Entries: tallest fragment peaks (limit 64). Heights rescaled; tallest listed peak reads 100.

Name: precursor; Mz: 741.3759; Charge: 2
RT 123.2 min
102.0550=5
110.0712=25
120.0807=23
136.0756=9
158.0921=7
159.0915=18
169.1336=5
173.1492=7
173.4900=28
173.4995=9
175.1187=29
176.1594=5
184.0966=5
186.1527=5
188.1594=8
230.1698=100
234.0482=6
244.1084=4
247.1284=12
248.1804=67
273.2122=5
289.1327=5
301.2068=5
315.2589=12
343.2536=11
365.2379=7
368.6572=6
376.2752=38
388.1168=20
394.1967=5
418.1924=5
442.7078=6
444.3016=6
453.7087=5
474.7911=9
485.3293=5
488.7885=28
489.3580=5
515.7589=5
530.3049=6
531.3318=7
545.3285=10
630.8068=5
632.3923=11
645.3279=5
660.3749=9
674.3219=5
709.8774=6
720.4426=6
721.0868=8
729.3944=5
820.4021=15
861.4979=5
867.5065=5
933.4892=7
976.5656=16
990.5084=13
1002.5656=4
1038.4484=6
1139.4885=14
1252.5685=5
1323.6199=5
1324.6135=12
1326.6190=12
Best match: (tmt)-LTSEC(cam)LGWMR
Estimated confidence: very strong, 99%
Modifications: a TMT 6/10/11-plex tag on the N-terminus and carbamidomethylation on C5; Chemical formula: C61[13C]4H105N16[15N]O18S2; Calculated monoisotopic mass: 1480.7369 Da; Mass error: +0.2 ppm; Intensity explained: 34%; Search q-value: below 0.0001; Order not shown by the fragments: W8-M9
Interpreted peaks: Imm-E = 102.0550, y1-NH3 = 158.0921, Imm-W = 159.0915, y1 = 175.1187, tag ion = 230.1698, y2-NH3 = 289.1327, a1 = 315.2589, b1 = 343.2536, b2 = 444.3016, b3 = 531.3318, b4 = 660.3749, b5 = 820.4021, b6 = 933.4892, b7 = 990.5084, y8 = 1038.4484, y9 = 1139.4885

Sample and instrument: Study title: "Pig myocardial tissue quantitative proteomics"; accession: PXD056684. Material from Sus scrofa domesticus was analysed. Protein cleavage by trypsin. Fragmentation was carried out by HCD, with Orbitrap Fusion as the instrument.